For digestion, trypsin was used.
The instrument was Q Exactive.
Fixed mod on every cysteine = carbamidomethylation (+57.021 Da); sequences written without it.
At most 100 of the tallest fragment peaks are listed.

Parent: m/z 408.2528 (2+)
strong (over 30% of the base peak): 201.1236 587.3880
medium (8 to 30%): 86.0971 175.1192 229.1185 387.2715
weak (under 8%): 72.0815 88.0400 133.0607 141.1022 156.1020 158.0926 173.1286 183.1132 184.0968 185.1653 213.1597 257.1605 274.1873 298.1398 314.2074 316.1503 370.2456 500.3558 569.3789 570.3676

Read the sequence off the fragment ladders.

The precursor m/z of 408.2528 at charge 2+ translates to a neutral mass of 814.491 Da.

Start at 19.018 (water plus a proton) and follow the y series from the C-terminus:
y1 175.1192: +156.1014 = R
y2 274.1873: +99.0681 = V
y3 387.2715: +113.0842 = L/I
y4 500.3558: +113.0843 = L/I
y5 587.3880: +87.0322 = S
From the last y ion to the intact peptide (MH+): 228.11 = a gap consistent with D + L/I, or E + V, or M + P

The b ions, taken from the N-terminus, build up from a proton (1.007):
b2 229.1185: +228.1112 = a gap consistent with D + L/I, or E + V, or M + P
b3 316.1503: +87.0318 = S

Sequence with mass gaps: <228.1112>SLLVR. Read L as L or I.

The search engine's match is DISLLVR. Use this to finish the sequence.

Gap 228.1112 -> DI (228.111)
Its calculated mass is 814.491 Da, and the precursor gives 814.491.

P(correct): 0.99
Fragment matches: 72.0815 immonium V, 86.0971 immonium L/I, 88.0400 a1, 158.0926 y1-NH3, 175.1192 y1, 185.1653 LV-CO internal, 201.1236 a2, 213.1597 LV internal, 229.1185 b2, 257.1605 y2-NH3, 274.1873 y2, 298.1398 b3-H2O, 314.2074 ISL internal, 316.1503 b3, 370.2456 y3-NH3, 387.2715 y3, 500.3558 y4, 569.3789 y5-H2O, 587.3880 y5